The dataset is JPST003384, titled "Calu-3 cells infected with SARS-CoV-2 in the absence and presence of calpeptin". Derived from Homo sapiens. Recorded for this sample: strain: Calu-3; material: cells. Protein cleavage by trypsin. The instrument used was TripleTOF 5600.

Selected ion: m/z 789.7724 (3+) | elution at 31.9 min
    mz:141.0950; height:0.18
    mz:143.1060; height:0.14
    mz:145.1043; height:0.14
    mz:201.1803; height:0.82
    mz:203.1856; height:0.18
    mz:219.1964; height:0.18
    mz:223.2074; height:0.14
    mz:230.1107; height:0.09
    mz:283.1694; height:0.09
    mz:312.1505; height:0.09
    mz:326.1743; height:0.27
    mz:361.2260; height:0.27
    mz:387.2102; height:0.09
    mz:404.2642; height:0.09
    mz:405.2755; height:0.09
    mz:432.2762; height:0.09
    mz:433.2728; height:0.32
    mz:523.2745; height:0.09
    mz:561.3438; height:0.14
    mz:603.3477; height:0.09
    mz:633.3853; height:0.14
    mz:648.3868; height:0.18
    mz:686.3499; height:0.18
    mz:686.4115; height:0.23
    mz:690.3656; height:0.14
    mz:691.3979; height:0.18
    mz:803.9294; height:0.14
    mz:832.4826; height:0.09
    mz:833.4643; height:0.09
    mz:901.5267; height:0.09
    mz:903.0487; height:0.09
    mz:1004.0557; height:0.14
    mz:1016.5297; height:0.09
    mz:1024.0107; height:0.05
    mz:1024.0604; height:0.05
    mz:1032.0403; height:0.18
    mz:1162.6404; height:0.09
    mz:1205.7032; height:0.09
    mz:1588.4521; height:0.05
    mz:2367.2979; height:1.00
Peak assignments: 230.1107 is y4-NH3(2+), 361.2260 is y3, 405.2755 is a1, 433.2728 is b1, 803.9294 is y13(2+), 832.4826 is b5, 1004.0557 is b14(2+), 1205.7032 is y8, 2367.2979 is parent
Possible identities:
- [iTRAQ8plex]-QQSIAGSADSK[iTRAQ8plex]PIDVSR (prob. 0.90)
PTMs: an iTRAQ 8-plex tag on the N-terminus and an iTRAQ 8-plex tag on K11
Formula: C86[13C]14H171N29[15N]2O34
Mass error: -2.6 ppm
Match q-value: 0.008
Precursor neutral mass: 2366.295 Da
Order not fixed by the main ion series: Q2-I4, G6-D9, S10-D14, V15-R17